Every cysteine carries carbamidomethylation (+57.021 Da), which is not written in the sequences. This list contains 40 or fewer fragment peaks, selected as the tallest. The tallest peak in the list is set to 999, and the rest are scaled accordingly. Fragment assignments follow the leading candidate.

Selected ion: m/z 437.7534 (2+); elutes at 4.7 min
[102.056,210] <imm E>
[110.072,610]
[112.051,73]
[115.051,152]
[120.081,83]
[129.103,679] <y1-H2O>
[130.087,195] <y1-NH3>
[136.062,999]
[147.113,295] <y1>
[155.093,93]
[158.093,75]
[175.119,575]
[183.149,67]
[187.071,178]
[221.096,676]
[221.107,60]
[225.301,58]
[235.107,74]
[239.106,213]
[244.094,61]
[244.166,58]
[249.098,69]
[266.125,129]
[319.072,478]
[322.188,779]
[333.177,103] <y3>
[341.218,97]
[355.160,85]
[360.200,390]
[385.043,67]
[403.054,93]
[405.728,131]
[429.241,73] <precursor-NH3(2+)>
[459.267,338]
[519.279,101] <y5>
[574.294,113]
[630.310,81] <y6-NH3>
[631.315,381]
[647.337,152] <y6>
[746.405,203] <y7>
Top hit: KVQSVGEK
Confidence in the match: 90%
Modified residues: none
Chemical formula: C37H67N11O13
Monoisotopic mass: 873.4920 Da
Intensity explained: 22%
Backbone bonds with an ion: 5 of 7
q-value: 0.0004
Further peaks fit a co-eluting peptide: GGEGDVGQR, charge 2, m/z 437.70; its peaks: 115.05 [b2], 175.12 [y1], 244.09 [b3], 360.20 [y3], 459.27 [y4], 574.29 [y5], 631.32 [y6]

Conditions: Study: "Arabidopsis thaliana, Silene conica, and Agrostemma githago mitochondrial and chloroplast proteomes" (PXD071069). Conditions of this sample: organism: Arabidopsis thaliana; strain: Col-0; material: purified chloroplasts from rosette leaves; time: about 9 weeks after sowing; medium: potting mix, short day (10 h light); extract: PreOmics iST lysis, S-trap tryptic digest. Proteins were cut into peptides with trypsin. Instrument: Q Exactive HF; fragmentation: HCD.